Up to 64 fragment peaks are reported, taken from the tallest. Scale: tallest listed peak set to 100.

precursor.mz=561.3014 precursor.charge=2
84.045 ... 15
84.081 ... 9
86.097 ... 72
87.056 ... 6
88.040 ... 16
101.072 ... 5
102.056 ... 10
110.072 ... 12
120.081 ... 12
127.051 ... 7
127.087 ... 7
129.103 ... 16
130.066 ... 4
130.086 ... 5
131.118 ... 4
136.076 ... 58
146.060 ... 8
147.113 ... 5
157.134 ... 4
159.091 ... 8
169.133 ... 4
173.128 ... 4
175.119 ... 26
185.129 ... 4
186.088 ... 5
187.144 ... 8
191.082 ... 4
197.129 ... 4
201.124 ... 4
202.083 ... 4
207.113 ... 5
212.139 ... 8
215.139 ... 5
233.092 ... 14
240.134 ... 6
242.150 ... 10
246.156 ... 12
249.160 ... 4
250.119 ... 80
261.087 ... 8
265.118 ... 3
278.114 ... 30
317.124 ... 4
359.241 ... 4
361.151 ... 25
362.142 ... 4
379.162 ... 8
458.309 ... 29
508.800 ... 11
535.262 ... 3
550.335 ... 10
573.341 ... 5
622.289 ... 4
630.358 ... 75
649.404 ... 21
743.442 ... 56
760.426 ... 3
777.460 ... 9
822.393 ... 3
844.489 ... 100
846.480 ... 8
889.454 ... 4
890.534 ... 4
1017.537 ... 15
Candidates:
1) NYTIGDVIAR [0.99]
Molecular formula: C49H80N14O16
Calculated mass: 1120.5877 Da
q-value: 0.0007
Order not shown by the fragments: N1-Y2
Assignments: 844.49 -> y8; 250.12 -> a2; 630.36 -> y6; 86.10 -> imm. L/I; 136.08 -> imm. Y; 743.44 -> y7; 278.11 -> b2; 458.31 -> y4; 175.12 -> y1; 361.15 -> b3-H2O; 88.04 -> imm. D; 246.16 -> y2; 261.09 -> b2-NH3; 379.16 -> b3; 187.14 -> int. TI-CO; 87.06 -> a1; 215.14 -> int. TI; 573.34 -> y5; 197.13 -> int. TI-H2O; 157.13 -> int. IA-CO; 185.13 -> int. IA; 359.24 -> y3; 265.12 -> int. YT

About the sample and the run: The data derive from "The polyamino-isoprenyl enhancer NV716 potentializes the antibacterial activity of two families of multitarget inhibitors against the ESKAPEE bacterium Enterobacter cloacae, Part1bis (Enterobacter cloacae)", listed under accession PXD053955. Species sampled: Enterobacter cloacae. Sample conditions: strain: ATCC 23355; material: cell lysate; extract: streptavidin enrichment of click-labelled proteins. Protein digestion was performed with trypsin. Note that the instrument was Q Exactive Plus. Fragment m/z values are singly charged equivalents where a charge could be assigned, and as recorded otherwise.